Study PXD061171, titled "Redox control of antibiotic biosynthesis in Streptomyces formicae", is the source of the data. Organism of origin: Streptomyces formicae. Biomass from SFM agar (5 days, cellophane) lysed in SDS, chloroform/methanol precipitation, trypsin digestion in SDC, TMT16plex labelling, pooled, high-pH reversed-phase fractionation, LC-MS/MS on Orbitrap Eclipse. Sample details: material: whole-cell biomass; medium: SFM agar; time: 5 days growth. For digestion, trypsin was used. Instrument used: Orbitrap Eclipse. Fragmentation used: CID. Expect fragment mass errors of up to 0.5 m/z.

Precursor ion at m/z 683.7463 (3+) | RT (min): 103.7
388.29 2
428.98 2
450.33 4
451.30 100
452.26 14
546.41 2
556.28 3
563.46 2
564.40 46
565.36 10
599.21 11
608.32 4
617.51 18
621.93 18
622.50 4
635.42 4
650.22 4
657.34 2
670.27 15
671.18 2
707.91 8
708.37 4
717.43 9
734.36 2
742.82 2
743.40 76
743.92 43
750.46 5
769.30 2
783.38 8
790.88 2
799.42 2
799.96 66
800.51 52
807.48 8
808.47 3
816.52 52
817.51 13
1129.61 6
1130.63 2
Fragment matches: y1 at 451.30, y2 at 564.40, y3 at 635.42, y4 at 750.46, y5 at 807.48, y9^2 at 617.51, b3 at 717.43, b7 at 1129.61, b8^2 at 621.93, b10^2 at 707.91, b11^2 at 743.40, b12^2 at 799.96, y2-H2O at 546.41, y9-H2O^2 at 608.32, b7-H2O^2 at 556.28, b11-H2O^2 at 734.36, b4 or y12^2 at 816.52, y1 M+1 at 452.26, y5 M+1 at 808.47, b7 M+1 at 1130.63
Potential peptides:
1) [TMTpro]-LWIVPSEIGDALK[TMTpro] (confidence 99%)
Modifications: a TMTpro tag on the N-terminus and a TMTpro tag on K13 | Elemental formula: C84[13C]14H159N17[15N]4O25 | Monoisotopic mass: 2048.2167 Da | Error: +0.2 ppm | Backbone bonds with an ion: 8 of 12 | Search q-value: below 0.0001 | Measured neutral mass: 2048.217 Da | Order taken from the database: L1-I3, P5-E7